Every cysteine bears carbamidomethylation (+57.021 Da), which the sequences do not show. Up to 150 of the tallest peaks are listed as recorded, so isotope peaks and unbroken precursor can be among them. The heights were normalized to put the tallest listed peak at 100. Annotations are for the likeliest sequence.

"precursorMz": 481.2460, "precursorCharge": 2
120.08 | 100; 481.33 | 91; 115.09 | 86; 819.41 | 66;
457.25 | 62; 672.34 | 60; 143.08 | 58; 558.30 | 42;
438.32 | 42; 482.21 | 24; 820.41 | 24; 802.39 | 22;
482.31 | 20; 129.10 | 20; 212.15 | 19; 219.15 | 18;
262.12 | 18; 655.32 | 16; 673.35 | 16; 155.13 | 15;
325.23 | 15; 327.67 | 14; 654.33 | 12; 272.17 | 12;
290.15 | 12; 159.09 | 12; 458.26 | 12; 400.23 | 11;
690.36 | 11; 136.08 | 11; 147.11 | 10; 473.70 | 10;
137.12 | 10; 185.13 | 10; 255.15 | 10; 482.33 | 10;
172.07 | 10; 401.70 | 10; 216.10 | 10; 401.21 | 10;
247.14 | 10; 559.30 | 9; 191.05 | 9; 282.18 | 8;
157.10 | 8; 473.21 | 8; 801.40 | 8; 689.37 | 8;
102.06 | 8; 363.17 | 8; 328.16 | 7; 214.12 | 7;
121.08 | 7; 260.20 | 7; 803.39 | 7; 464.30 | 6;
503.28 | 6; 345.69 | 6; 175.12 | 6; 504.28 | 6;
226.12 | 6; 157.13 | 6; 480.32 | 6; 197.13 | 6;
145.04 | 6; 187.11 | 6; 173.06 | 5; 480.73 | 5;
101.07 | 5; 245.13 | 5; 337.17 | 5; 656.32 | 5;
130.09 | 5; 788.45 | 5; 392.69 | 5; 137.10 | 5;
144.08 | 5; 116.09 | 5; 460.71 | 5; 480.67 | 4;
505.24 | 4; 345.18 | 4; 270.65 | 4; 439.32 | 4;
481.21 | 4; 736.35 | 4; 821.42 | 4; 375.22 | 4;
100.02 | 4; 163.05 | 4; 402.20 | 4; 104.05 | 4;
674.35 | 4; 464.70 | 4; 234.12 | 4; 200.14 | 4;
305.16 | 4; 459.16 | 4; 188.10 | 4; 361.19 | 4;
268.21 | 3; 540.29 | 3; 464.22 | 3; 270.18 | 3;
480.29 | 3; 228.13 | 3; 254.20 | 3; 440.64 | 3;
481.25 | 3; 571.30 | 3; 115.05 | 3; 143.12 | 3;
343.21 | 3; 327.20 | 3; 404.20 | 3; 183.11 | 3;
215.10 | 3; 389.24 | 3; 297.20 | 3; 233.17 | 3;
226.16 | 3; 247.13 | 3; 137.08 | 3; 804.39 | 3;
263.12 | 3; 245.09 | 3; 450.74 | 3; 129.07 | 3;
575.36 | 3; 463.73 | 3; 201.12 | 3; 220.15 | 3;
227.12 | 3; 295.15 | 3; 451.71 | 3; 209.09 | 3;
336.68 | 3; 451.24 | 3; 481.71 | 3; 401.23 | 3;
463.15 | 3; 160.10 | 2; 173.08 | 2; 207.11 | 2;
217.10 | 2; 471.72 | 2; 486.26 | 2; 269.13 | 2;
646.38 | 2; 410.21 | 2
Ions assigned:
y1 +R: 175.12
y2 +P: 272.17
y3 +A: 343.21
y4 +G: 400.23
y5 +G: 457.25
y6 +T: 558.30
y7 +N: 672.34
y7++: 336.68
y8 +F: 819.41
y8++: 410.21
b1 +[+43.0058]-V: 143.08
b2 +F: 290.15
b3 +N: 404.20
b4 +T: 505.24
y2-NH3: 255.15
y6-H2O: 540.29
y6-H2O++: 270.65
y7-H2O: 654.33
y7-NH3: 655.32
y7-H2O++: 327.67
y7-NH3++: 328.16
y8-H2O: 801.40
y8-NH3: 802.39
y8-H2O++: 401.21
a1: 115.09
int(GA-CO): 101.07
int(GG): 115.05
int(GA): 129.07
int(NT-CO): 188.10
int(NT): 216.10
int(GAP): 226.12
int(FN-CO): 234.12
int(FN): 262.12
int(FNT): 363.17
Imm-F: 120.08
a1 isotope: 116.09
Imm-F isotope: 121.08
int(NT) isotope: 217.10
int(FN) isotope: 263.12
y4 isotope: 401.23
y5 isotope: 458.26
y6 isotope: 559.30
y7-NH3 isotope: 656.32
y7 isotope: 673.35
y7 2nd isotope: 674.35
y8-NH3 isotope: 803.39
y8-NH3 2nd isotope: 804.39
y8 isotope: 820.41
y8 2nd isotope: 821.42
Sequence: [+43.0058]-VFNTGGAPR
Posterior probability: 0.99
Modifications: carbamylation on the N-terminus; Molecular formula: C41H64N14O13; Precursor error: -0.3 ppm; Bond coverage: 8 of 8; Protein match: Multifunctional protein CAD (CAD, P27708); Order not shown by the fragments: none

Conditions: Sample source (organism): Homo sapiens. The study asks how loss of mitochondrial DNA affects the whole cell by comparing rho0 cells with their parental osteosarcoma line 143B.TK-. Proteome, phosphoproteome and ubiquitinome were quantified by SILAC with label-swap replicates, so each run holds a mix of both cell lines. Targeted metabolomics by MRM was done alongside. Recorded for this sample: material: cells; strain: 143B.TK- and its rho0 derivative (mixed); method: SILAC labelling, Q Exactive; silac mix: rho0 cells versus parental 143B.TK- cells. Protease for the digest: trypsin. Note that fragmentation was by HCD.